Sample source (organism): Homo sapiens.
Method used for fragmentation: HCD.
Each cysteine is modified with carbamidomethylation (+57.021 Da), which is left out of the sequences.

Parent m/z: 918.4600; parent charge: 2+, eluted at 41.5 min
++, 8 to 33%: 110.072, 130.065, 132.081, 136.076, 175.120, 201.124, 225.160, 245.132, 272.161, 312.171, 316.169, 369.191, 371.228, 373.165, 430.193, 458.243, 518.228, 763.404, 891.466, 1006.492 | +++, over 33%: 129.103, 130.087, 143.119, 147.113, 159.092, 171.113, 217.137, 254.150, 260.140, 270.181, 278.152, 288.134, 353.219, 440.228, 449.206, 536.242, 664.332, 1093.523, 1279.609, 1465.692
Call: VAVTWWSDQVKEEMK 0.90
PTMs: none; Error: +7.1 ppm; Bond coverage: 12 of 14; From protein: Dihydropyrimidinase (DPYS, Q14117); Precursor neutral mass: 1834.905 Da
Annotated peaks: 171.113 b2; 1093.523 y9; 1279.609 y10; 129.103 y1-18; 159.092 imm W; 143.119 a2; 278.152 y2; 288.134 int(TW); 664.332 y5; 147.113 y1; 1465.692 y11; 536.242 y4; 130.087 y1-17; 270.181 b3; 260.140 int(TW-28); 353.219 b4-18; 254.150 int(AVT-18); 201.124 int(VT); 1006.492 y8; 891.466 y7; 430.193 int(SDQV); 458.243 int(AVTW); 272.161 int(AVT); 518.228 y4-18; 373.165 int(WW); 371.228 b4; 763.404 y6